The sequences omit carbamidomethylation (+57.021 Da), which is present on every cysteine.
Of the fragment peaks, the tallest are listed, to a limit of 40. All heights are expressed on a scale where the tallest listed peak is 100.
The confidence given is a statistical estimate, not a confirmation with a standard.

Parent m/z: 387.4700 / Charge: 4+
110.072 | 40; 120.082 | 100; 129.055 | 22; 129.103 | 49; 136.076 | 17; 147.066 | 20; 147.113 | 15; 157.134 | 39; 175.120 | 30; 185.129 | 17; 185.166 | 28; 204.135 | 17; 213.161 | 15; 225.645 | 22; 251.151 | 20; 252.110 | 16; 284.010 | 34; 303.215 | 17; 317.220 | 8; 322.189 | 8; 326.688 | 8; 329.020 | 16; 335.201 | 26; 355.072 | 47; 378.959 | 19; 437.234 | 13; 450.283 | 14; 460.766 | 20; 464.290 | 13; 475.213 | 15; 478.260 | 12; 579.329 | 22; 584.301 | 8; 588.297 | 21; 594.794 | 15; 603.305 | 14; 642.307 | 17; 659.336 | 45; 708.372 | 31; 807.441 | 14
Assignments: 175.120 is y_1 +R, 303.215 is y_2 +K, 450.283 is y_3 +F, 225.645 is y_3++, 579.329 is y_4 +E, 708.372 is y_5 +E, 807.441 is y_6 +V, 110.072 is H immonium, 120.082 is F immonium
Candidates:
1. RLVSHFVEEFKR: 99%
Calculated monoisotopic mass: 1545.8416 Da; Share of listed intensity explained: 31%; Organism: Homo sapiens; Measured neutral mass: 1545.851 Da; Order not shown by the fragments: R1-F6

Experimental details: The sample material stems from Homo sapiens. Method used for fragmentation: HCD.